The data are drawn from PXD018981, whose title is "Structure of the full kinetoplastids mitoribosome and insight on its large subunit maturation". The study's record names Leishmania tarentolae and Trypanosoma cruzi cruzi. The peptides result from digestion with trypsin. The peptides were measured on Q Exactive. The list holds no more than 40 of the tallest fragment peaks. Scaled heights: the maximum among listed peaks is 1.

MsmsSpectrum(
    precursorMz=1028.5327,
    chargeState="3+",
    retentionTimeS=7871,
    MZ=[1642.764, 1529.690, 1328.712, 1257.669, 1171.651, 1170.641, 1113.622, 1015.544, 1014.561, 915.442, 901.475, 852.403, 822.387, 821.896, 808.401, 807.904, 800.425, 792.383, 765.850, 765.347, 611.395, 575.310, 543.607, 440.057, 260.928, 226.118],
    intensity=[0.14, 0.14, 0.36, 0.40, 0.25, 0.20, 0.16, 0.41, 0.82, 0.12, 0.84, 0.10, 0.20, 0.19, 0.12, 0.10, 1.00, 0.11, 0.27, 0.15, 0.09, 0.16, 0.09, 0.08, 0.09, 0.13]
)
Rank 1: ISAM[Oxidation]GDLFNKYSGELIASGVITPQQQTAK (prob. 90%)
Elemental formula: C135H219N35O45S
Precursor mass error: +3.8 ppm
Explained intensity: 78%
Bonds covered: 10 of 28
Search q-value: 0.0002
Precursor neutral mass: 3082.576 Da
Matched peaks: int. PQ (226.12), y5 (575.31), b14^2+ (765.35), b14^2+ 13C (765.85), y7 (800.43), b15^2+ (821.90), y8 (901.48), y9 (1014.56), y10 (1113.62), y11 (1170.64), y11 13C (1171.65), y12 (1257.67), y13 (1328.71), b14 (1529.69), b15 (1642.76)